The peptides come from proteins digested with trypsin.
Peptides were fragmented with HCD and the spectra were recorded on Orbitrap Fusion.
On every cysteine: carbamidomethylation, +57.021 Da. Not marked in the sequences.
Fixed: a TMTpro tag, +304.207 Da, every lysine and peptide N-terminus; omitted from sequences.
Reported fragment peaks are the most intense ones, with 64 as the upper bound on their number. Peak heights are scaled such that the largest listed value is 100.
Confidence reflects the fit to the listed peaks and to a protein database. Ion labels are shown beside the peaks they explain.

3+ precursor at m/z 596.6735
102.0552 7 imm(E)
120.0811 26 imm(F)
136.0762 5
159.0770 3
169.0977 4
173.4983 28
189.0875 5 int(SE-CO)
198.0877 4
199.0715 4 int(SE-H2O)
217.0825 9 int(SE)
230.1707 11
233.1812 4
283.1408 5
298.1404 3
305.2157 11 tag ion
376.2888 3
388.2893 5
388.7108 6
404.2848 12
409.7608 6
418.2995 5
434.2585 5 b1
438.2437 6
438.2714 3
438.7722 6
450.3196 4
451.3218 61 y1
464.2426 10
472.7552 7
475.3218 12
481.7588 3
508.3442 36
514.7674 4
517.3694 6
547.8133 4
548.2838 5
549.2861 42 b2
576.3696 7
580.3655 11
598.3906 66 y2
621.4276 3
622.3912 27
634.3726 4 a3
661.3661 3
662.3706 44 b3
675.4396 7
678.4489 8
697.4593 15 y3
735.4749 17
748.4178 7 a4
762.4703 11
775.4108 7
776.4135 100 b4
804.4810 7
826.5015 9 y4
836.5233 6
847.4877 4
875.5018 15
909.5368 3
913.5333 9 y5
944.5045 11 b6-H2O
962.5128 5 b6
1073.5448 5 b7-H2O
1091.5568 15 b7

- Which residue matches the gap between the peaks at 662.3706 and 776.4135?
  Taking the difference yields 114.0429, in agreement with asparagine (N), residue mass 114.0429.

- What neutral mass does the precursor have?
  1786.999 Da, where the mass equals 3 times (m/z − 1.00728).

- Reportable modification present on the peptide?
  No.

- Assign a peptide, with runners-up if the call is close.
  EDLNVSEVFK
Reliability: 99%
Apparently also in the isolation window: VAFITGGGTGLGK, charge 3, m/z 596.03; its peaks: 475.3218 (b2), 508.3442 (y2), 621.4276 (y3), 622.3912 (b3), 678.4489 (y4), 735.4749 (b4), 836.5233 (b5)